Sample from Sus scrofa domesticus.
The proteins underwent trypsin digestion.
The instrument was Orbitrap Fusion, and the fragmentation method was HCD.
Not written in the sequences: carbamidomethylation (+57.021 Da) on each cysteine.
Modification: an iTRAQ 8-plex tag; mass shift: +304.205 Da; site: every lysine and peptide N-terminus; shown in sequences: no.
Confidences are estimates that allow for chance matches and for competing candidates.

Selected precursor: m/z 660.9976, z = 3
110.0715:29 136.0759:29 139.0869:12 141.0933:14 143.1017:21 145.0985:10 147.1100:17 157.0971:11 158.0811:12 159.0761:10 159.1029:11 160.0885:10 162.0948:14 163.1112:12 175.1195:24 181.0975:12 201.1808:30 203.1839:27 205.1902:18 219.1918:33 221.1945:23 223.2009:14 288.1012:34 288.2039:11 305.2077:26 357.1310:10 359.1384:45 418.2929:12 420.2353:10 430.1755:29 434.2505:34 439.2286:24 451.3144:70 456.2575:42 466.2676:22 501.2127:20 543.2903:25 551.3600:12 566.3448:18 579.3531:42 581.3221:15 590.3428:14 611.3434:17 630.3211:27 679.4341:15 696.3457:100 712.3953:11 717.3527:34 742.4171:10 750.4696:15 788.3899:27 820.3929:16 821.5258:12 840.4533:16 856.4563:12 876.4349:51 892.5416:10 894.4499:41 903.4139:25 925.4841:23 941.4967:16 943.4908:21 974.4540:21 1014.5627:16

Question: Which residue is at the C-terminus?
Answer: Arginine (R)

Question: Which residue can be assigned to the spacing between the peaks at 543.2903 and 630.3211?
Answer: A gap of 87.0308 fits serine (S), residue mass 87.0320.

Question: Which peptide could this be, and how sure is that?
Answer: EFDPTIADASSSPPSR [very high]

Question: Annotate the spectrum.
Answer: 175.1195 -> y1; 434.2505 -> b1; 439.2286 -> y4-17; 456.2575 -> y4; 543.2903 -> y5; 581.3221 -> b2; 630.3211 -> y6; 696.3457 -> b3; 717.3527 -> y7; 788.3899 -> y8; 876.4349 -> b5-18; 894.4499 -> b5; 903.4139 -> y9; 974.4540 -> y10